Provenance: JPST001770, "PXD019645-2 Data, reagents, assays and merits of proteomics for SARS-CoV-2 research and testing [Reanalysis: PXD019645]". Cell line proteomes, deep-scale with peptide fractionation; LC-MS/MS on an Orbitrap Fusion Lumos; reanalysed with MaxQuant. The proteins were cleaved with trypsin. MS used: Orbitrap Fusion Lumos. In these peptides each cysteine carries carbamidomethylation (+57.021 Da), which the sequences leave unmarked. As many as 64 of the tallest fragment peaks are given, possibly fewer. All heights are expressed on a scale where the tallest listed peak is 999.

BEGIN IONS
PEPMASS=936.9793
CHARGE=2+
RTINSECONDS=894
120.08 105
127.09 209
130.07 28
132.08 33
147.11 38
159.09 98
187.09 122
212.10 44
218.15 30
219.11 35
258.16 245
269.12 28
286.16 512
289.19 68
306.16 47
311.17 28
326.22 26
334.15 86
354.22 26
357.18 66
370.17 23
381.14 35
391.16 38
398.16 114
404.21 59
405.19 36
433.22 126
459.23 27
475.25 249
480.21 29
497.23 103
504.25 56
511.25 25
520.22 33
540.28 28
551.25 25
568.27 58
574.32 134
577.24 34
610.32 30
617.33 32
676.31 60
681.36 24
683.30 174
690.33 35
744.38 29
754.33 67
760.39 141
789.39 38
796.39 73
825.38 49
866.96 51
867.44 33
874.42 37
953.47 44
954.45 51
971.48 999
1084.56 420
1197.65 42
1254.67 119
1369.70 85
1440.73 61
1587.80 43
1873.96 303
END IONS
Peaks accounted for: {"120.08": "immonium F", "147.11": "y1", "159.09": "immonium W", "212.10": "internal PN", "218.15": "y2", "219.11": "internal FA", "258.16": "a2", "269.12": "internal PNG", "286.16": "b2", "289.19": "y3", "357.18": "internal ADGI", "391.16": "internal FADG", "398.16": "internal PNGE", "404.21": "y4", "433.22": "b3", "475.25": "y5", "497.23": "internal PNGEV", "520.22": "internal WFAD", "568.27": "internal PNGEVA", "574.32": "y6", "676.31": "b6", "760.39": "y8", "789.39": "b7", "874.42": "y9", "953.47": "y10-18", "954.45": "y10-17", "971.48": "y10", "1084.56": "y11", "1197.65": "y12", "1254.67": "y13", "1369.70": "y14", "1440.73": "y15", "1587.80": "y16"}
Candidate peptides: {"VWFADGILPNGEVADAAK": "high, 99%"}
Matched intensity: 70%
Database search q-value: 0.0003
Measured neutral mass: 1871.944 Da